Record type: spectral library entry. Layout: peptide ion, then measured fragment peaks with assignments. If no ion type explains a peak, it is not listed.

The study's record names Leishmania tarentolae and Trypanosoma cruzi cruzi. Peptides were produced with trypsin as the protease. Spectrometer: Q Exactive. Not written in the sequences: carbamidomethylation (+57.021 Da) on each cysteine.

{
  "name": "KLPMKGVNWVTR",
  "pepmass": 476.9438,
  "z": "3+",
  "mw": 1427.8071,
  "m_z": [104.053,129.112,175.118,201.106,224.175,225.160,229.100,242.186,260.143,276.165,375.232,480.273,513.285,545.796,561.316,594.322,650.859,675.355,774.425,831.451,959.540,1090.575],
  "intensity": [9,15,11,55,15,14,23,13,15,11,13,82,9,27,23,96,15,34,14,100,85,24],
  "annotation": ["immonium M","immonium R","y1","int PM-CO","b2-H2O","b2-NH3","int PM","b2","int MK","y2","y3","y8++","int PMKGV","y9++","y4","y10++","y11++","y5","y6","y7","y8","y9"]
}
Estimated confidence: 99%

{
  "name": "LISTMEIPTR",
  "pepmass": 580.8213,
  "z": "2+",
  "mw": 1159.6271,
  "m_z": [86.097,104.053,161.092,175.119,189.087,199.181,201.124,227.176,233.096,261.091,296.196,314.208,356.192,373.219,374.174,397.245,449.171,486.304,615.347,746.387,847.435,916.454,934.467,1047.553],
  "intensity": [100,4,2,5,2,78,3,23,2,2,1,3,7,17,1,2,3,12,12,12,10,2,64,2],
  "annotation": ["immonium L/I","immonium M","int ST-CO","y1","int ST","a2","int IS","b2","int TM","int ME","b3-H2O","b3","y3-NH3","y3","int MEI","b4-H2O","int STME","y4","y5","y6","y7","y8-H2O","y8","y9"]
}
Estimated confidence: 99%